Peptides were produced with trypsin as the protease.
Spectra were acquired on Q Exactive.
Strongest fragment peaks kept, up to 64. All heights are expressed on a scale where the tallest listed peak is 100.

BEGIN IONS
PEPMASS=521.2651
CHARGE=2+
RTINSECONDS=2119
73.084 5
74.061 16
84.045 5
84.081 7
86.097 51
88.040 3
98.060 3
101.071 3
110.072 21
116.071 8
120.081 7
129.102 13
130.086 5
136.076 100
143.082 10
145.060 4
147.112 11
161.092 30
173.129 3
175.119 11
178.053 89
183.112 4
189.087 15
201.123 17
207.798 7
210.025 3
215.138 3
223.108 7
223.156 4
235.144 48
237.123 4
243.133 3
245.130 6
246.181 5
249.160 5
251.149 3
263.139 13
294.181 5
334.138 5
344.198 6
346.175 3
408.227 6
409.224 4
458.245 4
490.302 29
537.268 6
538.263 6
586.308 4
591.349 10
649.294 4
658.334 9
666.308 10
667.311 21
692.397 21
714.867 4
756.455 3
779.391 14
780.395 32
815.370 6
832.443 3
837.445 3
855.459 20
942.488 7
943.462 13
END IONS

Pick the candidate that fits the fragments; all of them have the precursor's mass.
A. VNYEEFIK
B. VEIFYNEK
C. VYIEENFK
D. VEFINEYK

(C)

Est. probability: 0.99
Matched peaks:
136.076  imm. Y
86.097  imm. L/I
235.144  a2
779.391  y6
129.102  y1-H2O
263.139  b2
147.112  y1
666.308  y5
84.081  imm. K-NH3
120.081  imm. F
408.227  y3
537.268  y4
245.130  b2-H2O
84.045  imm. E-H2O
130.086  y1-NH3
294.181  y2